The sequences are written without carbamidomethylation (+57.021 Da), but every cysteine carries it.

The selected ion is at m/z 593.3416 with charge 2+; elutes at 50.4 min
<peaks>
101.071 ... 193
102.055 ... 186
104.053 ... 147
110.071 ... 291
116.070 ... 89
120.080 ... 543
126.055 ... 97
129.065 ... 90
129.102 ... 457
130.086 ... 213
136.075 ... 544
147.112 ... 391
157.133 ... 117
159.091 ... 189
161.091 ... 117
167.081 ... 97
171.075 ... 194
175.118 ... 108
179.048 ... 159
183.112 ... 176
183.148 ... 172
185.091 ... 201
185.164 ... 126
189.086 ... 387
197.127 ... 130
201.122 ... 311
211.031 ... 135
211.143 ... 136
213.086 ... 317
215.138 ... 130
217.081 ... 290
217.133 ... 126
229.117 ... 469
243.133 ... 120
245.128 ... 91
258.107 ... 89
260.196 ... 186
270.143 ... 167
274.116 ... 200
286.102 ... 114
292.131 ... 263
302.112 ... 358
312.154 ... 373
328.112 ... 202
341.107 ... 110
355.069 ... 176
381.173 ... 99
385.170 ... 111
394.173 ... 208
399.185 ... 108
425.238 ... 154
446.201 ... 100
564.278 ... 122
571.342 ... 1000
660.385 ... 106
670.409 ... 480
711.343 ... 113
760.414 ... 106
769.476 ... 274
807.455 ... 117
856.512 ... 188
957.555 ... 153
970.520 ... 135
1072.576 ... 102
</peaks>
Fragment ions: y1 = 147.112; y2 = 260.196; y5 = 571.342; y6 = 670.409; y7 = 769.476; y8 = 856.512; y9 = 957.555; y10 = 1072.576; b2 = 229.117; y1-H2O = 129.102; y1-NH3 = 130.086; b3-H2O = 312.154; b4-H2O = 399.185; a2 = 201.122; int(PDVI) = 425.238
Assignment: LDTSVVPDVIK
Confidence in the match: confident, 99%
Theoretical neutral mass: 1184.6653 Da; Error: +2.9 ppm; Backbone bonds with an ion: 8 of 10; Precursor neutral mass: 1184.669 Da

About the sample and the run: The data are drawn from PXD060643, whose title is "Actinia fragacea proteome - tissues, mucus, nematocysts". The sample originates from Actinia fragacea. Conditions of this sample: extract: SDT buffer protein extract, trypsin digest. For digestion, trypsin was used. Mass spectrometer used: Q Exactive HF.